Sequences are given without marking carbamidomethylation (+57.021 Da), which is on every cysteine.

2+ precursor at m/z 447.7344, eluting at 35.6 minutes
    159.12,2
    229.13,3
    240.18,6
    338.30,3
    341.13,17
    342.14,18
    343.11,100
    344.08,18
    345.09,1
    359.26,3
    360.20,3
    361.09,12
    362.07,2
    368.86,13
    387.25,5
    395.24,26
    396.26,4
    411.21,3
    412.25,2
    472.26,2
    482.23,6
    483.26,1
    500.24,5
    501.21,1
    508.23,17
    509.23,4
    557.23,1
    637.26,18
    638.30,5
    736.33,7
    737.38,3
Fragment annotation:
y2	338.30
y3	395.24
y4	508.23
y5	637.26
y6	736.33
y6++	368.86
b4	387.25
b5	500.24
b6	557.23
b3-H2O	240.18
b5-H2O	482.23
a4	359.26
y3 13C	396.26
b5 13C	501.21
y4 13C	509.23
y5 13C	638.30
y6 13C	737.38
Putative IDs:
1) ASVELGYR (confidence 0.99)
Mods: none | Monoisotopic mass: 893.4607 Da | Error: -7.2 ppm | Share of listed intensity explained: 41% | Taxon: Pseudomonas putida | Measured neutral mass: 893.454 Da

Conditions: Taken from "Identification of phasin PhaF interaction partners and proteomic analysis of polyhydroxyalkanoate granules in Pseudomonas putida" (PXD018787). The biological source of the sample is Pseudomonas putida KT2440. Sample details: strain: KT2440; material: PHA granules; medium: M63 nitrogen-limited minimal medium with 15 mM sodium octanoate; time: 24 hours; extract: glycerol gradient granule isolation. Digestion was done with trypsin. Setup: LTQ Orbitrap Velos, CID. The fragment scans are low resolution (about ±0.5 m/z).